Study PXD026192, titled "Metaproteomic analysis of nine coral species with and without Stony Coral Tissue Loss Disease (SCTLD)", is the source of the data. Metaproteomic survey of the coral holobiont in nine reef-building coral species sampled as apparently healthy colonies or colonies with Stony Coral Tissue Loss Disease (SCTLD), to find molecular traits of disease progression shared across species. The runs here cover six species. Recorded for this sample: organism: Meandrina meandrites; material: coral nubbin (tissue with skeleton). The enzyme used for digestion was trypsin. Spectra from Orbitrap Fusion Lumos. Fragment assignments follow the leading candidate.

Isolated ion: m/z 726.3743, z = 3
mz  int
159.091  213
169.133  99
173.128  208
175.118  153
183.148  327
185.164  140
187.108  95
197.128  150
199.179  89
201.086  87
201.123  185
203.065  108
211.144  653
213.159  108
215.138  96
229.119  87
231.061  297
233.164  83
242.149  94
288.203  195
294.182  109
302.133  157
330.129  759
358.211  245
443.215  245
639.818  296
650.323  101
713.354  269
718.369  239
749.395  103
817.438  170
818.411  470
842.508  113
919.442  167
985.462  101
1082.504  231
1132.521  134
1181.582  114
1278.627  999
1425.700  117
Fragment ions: 294.182 y2 | 919.442 y7 | 1082.504 y8 | 1181.582 y9 | 1278.627 y10 | 639.818 y10^2 | 1425.700 y11 | 713.354 y11^2 | 231.061 b2 | 330.129 b3 | 443.215 b4 | 203.065 a2 | 302.133 a3 | 169.133 internal VP-CO | 183.148 internal PL-CO | 185.164 internal VI-CO | 197.128 internal VP | 211.144 internal PL | 213.159 internal VI | 358.211 internal PLF
Possible peptides:
1. DDVIVPLFPVYTHQQMFK (0.99)
PTMs: none
Formula: C103H153N23O27S
Calculated mass: 2176.1027 Da
Precursor mass error: -0.7 ppm
Intensity explained: 65%
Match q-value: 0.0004
Measured neutral mass: 2176.101 Da